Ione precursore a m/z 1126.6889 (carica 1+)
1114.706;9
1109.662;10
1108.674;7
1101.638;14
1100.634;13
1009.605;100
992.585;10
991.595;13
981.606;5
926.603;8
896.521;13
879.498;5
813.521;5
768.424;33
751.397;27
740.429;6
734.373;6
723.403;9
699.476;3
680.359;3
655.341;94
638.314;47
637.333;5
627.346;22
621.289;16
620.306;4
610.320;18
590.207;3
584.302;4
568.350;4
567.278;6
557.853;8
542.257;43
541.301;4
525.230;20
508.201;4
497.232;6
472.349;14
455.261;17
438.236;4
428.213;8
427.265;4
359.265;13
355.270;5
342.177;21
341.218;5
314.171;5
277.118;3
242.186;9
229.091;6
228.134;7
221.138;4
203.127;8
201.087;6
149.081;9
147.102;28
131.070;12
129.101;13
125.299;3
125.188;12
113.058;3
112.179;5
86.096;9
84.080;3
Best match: AEINNIIKIV (confidence 0.99)
Modified residues: none; Formula: C51H91N13O15; Explained intensity: 72%; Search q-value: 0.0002; Order not shown by the fragments: A1-E2
Peak annotations:
- imm(K-NH3), 84.08
- imm(L/I), 86.10
- b2, 201.09
- internal-IN, 228.13
- internal-NN, 229.09
- internal-IK, 242.19
- b3, 314.17
- internal-NII, 341.22
- internal-INN, 342.18
- internal-IIK, 355.27
- y3, 359.27
- b4, 428.21
- internal-INNI, 455.26
- y4, 472.35
- b5-NH3, 525.23
- b5, 542.26
- a6, 627.35
- b6-H2O, 637.33
- b6-NH3, 638.31
- b6, 655.34
- y6, 699.48
- a7, 740.43
- b7-NH3, 751.40
- b7, 768.42
- y7, 813.52
- b8-NH3, 879.50
- b8, 896.52
- y8, 926.60
- a9, 981.61
- b9-H2O, 991.60
- b9-NH3, 992.59
- b9, 1009.61
- precursor-H2O, 1108.67
- precursor-NH3, 1109.66

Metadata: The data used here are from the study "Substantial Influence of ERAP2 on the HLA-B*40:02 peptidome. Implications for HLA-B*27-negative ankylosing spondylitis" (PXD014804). The sample was sourced from Homo sapiens. The sample: strain: HMy2.C1R transfected with HLA-B*40:02; material: B lymphoblastoid cells; extract: HLA class I-bound peptides (W6/32 immunoaffinity, acid elution). These peptides were analyzed without prior protease digestion. The peptide ions were fragmented by HCD; the mass spectrometer was Q Exactive.